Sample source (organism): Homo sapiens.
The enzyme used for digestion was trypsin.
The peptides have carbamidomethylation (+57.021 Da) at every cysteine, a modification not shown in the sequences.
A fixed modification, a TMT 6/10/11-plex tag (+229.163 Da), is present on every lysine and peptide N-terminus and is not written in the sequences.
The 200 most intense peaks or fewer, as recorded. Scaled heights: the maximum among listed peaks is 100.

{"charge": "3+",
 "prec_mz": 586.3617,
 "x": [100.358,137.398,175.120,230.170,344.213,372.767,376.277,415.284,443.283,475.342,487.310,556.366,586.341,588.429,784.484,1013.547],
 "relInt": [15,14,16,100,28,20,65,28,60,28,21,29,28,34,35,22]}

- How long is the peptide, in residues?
  Its length is 11 residues.

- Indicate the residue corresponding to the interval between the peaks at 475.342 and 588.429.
  Delta = 113.087; match: leucine or isoleucine (L/I) (residue mass 113.084).

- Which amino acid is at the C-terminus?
  Residue: lysine (K).

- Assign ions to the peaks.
  230.170 tag ion; 344.213 b1; 372.767 y4^2; 376.277 y1; 415.284 a2; 443.283 b2; 475.342 y2; 487.310 y6^2; 556.366 b3; 588.429 y3; 784.484 b5; 1013.547 b7

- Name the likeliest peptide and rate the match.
  1. NVLLDNDRLVK, probability 99%

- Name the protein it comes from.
  Non-receptor tyrosine-protein kinase TYK2 (TYK2, P29597), residues 1028 to 1038.

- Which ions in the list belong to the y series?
  y1, y2, y3, y4 and y6.

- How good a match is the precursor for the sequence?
  Referenced to the computed m/z of 586.3610, the error is +1.1 ppm.